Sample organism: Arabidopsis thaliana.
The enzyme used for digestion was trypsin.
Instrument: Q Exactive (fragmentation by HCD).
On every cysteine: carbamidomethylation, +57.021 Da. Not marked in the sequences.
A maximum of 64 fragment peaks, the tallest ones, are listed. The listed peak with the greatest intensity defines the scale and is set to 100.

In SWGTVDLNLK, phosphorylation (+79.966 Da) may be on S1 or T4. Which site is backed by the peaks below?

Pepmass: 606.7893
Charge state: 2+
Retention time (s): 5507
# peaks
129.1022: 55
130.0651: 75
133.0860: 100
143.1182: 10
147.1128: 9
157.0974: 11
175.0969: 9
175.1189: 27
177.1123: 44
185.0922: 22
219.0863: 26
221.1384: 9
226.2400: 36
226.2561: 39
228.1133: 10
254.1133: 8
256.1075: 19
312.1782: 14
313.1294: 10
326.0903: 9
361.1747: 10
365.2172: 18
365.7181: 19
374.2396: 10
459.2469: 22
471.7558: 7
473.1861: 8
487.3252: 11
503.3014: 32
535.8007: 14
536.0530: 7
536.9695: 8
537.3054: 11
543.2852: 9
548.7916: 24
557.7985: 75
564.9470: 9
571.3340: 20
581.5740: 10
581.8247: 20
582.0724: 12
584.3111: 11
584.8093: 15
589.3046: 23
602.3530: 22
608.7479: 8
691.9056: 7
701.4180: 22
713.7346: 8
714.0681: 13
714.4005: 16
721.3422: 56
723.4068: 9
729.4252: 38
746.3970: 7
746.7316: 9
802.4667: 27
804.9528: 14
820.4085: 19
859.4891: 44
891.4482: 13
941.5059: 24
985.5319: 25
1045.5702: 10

The answer is S1, corresponding to S(+79.97)WGTVDLNLK. A fit to y7 at 802.4667, y8 at 859.4891 and y9 at 1045.5702 is obtained with S1 and not with T4.

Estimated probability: 99%
Ion assignments:
| m/z | ion |
|---|---|
| 557.7985 | parent-H3PO4^2+ |
| 129.1022 | y1-H2O |
| 859.4891 | y8 |
| 802.4667 | y7 |
| 602.3530 | y5 |
| 701.4180 | y6 |
| 256.1075 | b2-H3PO4 |
| 487.3252 | y4 |
| 313.1294 | b3-H3PO4 |
| 374.2396 | y3 |
| 1045.5702 | y9 |
| 147.1128 | y1 |
| 326.0903 | a2 |